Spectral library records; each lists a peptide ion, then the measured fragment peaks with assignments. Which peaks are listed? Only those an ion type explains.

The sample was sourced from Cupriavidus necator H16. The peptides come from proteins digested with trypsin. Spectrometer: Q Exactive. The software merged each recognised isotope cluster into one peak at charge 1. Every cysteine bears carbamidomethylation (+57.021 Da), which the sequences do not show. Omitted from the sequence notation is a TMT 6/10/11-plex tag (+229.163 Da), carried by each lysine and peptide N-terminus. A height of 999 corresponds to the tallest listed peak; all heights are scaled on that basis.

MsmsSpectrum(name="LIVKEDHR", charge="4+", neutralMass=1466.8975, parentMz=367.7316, data=[(102.056, 70, "immonium E"), (110.072, 252, "immonium H"), (112.088, 56, "immonium R-NH3"), (156.593, 70, "y2++"), (157.109, 37, "y1-H2O"), (158.093, 74, "y1-NH3"), (175.120, 500, "y1"), (214.107, 34, "y3++"), (230.171, 999, "intact tag"), (294.168, 58, "y2-H2O"), (295.153, 50, "y2-NH3"), (312.179, 753, "y2"), (315.261, 230, "a1"), (343.256, 793, "b1"), (427.206, 37, "y3"), (428.345, 88, "a2"), (456.340, 602, "b2"), (487.309, 30, "int. KE"), (538.239, 70, "y4-H2O"), (556.249, 53, "y4"), (602.336, 173, "int. KED"), (701.403, 48, "int. VKED"), (895.496, 51, "y5-H2O"), (913.509, 135, "y5"), (1012.578, 40, "y6")])
Confidence in the match: 0.99